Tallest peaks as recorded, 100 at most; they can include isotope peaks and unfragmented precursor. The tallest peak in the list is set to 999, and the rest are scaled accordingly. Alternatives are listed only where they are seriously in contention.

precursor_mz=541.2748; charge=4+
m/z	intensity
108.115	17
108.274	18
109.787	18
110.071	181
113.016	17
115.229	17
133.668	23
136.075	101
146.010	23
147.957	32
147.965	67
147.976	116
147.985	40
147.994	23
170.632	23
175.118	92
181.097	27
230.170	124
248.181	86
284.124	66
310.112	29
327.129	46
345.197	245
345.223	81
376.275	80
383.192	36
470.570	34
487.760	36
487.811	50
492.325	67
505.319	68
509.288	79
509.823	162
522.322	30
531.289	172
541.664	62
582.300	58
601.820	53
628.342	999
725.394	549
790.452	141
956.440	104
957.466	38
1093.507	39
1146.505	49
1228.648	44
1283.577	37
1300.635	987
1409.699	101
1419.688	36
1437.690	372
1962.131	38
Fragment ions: 175.12 y1+ +R; 345.22 y3+ +VA; 531.29 y5+ +GE; 628.34 y6+ +P; 725.39 y7+ +P; 345.20 b1+ +(tmt)-N(deam); 487.76 b7++; 1300.64 b11+; 1437.69 b12+ +H; 1419.69 b12-H2O+; 1409.70 a12+; 284.12 int. PGE; 327.13 int. PGGD; 383.19 int. PGEV; 110.07 imm H; 230.17 cleaved tag
Rank 1: (tmt)-N(deam)GSTEVRPGGDHPPGEVAR, probability 0.90
Mods: a TMT 6/10/11-plex tag on the N-terminus and deamidation on N1
Theoretical neutral mass: 2161.0715 Da
Error: -0.6 ppm
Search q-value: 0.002
From protein: LIM domain and actin binding 1 (LIMA1, A0A8C0PHB9)
Location: 92-110
Measured neutral mass: 2161.070 Da

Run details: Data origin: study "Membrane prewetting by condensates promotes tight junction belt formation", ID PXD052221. Sample origin: Canis lupus familiaris. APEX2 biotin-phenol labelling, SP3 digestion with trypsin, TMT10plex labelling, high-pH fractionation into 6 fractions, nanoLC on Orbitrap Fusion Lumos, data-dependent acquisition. Conditions of this sample: strain: MDCK-II. The proteins underwent trypsin digestion. The measurements were made on Orbitrap Fusion Lumos.